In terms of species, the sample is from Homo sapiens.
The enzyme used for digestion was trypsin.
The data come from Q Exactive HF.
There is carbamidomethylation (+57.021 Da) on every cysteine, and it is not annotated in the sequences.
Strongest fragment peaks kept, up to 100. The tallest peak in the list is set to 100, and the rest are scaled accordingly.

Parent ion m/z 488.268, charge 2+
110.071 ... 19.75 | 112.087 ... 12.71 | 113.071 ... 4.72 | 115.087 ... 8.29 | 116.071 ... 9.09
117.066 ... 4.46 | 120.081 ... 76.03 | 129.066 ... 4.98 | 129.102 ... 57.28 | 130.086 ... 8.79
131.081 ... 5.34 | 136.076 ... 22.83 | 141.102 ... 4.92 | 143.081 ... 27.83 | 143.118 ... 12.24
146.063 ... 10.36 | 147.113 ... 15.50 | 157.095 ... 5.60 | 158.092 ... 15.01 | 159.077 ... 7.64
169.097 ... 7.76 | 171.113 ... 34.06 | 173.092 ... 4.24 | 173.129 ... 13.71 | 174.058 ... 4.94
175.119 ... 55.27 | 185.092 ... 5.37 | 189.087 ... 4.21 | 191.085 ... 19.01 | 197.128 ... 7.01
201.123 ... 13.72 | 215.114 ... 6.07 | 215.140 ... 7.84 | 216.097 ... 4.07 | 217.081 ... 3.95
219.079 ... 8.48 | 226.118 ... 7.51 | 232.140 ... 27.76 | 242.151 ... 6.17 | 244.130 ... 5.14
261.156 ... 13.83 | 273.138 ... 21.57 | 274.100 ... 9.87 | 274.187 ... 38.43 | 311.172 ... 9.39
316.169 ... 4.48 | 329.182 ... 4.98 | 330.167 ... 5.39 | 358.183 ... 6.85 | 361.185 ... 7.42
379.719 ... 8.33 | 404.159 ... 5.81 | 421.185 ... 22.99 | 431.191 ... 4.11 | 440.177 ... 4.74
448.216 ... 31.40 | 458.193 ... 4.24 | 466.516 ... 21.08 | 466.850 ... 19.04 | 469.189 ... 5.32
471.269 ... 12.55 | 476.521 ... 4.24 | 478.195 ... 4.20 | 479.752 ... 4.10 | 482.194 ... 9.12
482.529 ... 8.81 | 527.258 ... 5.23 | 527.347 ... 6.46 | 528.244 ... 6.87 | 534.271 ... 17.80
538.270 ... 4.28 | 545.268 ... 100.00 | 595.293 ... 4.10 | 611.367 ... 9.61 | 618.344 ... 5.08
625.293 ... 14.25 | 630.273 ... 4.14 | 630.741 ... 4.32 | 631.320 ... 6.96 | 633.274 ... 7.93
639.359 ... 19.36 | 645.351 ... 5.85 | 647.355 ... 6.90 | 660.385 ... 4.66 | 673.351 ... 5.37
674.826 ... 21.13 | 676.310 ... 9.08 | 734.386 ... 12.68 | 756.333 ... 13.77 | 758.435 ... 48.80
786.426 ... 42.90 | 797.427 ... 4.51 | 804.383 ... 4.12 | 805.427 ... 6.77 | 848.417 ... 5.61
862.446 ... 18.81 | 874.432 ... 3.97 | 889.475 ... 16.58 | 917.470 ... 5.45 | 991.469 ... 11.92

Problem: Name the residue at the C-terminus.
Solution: Lysine (K).

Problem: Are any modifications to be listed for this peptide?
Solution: No, nothing to report.

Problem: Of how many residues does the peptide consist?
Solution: A total of 9 residues.

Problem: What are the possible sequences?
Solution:
* LGASIICNK | near certain

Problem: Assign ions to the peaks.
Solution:
| m/z | ion |
|---|---|
| 129.102 | y1-H2O |
| 130.086 | y1-NH3 |
| 143.118 | a2 |
| 147.113 | y1 |
| 171.113 | b2 |
| 242.151 | b3 |
| 244.130 | y2-NH3 |
| 261.156 | y2 |
| 311.172 | b4-H2O |
| 329.182 | b4 |
| 404.159 | y3-NH3 |
| 421.185 | y3 |
| 479.752 | precursor-NH3^2+ |
| 534.271 | y4 |
| 647.355 | y5 |
| 734.386 | y6 |
| 805.427 | y7 |
| 862.446 | y8 |